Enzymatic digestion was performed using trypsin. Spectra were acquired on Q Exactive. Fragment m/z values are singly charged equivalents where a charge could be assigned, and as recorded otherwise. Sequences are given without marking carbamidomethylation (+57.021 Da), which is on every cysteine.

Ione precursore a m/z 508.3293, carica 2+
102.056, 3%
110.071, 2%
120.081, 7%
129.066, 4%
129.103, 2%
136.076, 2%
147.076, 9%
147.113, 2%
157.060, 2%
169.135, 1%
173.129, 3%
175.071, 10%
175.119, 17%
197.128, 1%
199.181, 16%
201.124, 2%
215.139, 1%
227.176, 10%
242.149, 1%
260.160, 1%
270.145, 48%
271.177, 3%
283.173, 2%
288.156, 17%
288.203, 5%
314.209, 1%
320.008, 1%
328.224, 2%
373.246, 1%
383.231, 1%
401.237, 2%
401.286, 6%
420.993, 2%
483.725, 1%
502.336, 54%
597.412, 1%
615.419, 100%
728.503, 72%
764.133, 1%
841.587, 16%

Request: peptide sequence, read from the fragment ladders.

Charge 2+ and m/z 508.3293 put the neutral mass of the precursor at 1014.644 Da.

y series, reading in from the C-terminus, initial value water plus a proton (19.018):
y1 175.119: +156.101 = R
y2 288.203: +113.084 = L/I
y3 401.286: +113.083 = L/I
y4 502.336: +101.050 = T
y5 615.419: +113.083 = L/I
y6 728.503: +113.084 = L/I
y7 841.587: +113.084 = L/I
Delta (MH+ - last y): 174.06 = a gap consistent with S + S

In the b series, reading runs from the N-terminus and begins at a proton (1.007):
b2 175.071: +174.064 = a gap consistent with S + S
b3 288.156: +113.085 = L/I
b4 401.237: +113.081 = L/I

These steps get as far as [gap 174.064]LLLTLLR, leaving the gaps open. Leu and Ile weigh the same, so both are written L.

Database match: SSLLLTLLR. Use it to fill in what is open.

174.064: SS, 174.064 by calculation
The whole peptide comes to 1014.644 Da, against 1014.644 measured.

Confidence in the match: very high, 99%
Identified fragments:
a2	147.076
b2-H2O	157.060
int SL-CO	173.129
b2	175.071
y1	175.119
int LT-H2O	197.128
int LL-CO	199.181
int SL	201.124
int LT	215.139
int LL	227.176
a3	260.160
b3-H2O	270.145
y2-NH3	271.177
b3	288.156
y2	288.203
int SLL	314.209
int LLT	328.224
a4	373.246
b4-H2O	383.231
b4	401.237
y3	401.286
y4	502.336
y5-H2O	597.412
y5	615.419
y6	728.503
y7	841.587